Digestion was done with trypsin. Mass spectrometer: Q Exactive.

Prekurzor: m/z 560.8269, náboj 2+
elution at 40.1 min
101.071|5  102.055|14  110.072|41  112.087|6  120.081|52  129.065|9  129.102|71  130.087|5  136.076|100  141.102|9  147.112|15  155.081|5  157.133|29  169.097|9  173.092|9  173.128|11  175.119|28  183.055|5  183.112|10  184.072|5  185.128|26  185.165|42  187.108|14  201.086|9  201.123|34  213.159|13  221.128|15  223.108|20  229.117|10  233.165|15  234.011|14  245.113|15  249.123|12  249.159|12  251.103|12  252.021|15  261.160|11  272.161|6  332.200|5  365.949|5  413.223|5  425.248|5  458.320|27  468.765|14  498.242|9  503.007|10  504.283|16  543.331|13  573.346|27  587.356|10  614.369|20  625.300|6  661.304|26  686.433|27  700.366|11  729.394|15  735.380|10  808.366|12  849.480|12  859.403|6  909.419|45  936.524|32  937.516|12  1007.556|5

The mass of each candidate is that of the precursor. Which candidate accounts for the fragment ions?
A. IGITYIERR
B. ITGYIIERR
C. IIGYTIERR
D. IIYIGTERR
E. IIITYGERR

Choice B (ITGYIIERR). b and y ions that find a matching peak: 4 for A, 8 for B, 4 for C, 3 for D and 3 for E.

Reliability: 0.95
Fragment annotation: 175.119 = y1, 573.346 = y4, 686.433 = y5, 849.480 = y6, 425.248 = y6++, 1007.556 = y8, 504.283 = y8++, 272.161 = b3, 102.055 = E immonium, 112.087 = R-NH3 immonium, 136.076 = Y immonium
Probable co-eluting peptide: LVTFYEGHR (2+, m/z 561.29): 213.159 = b2, 498.242 = y4, 661.304 = y5, 808.366 = y6, 909.419 = y7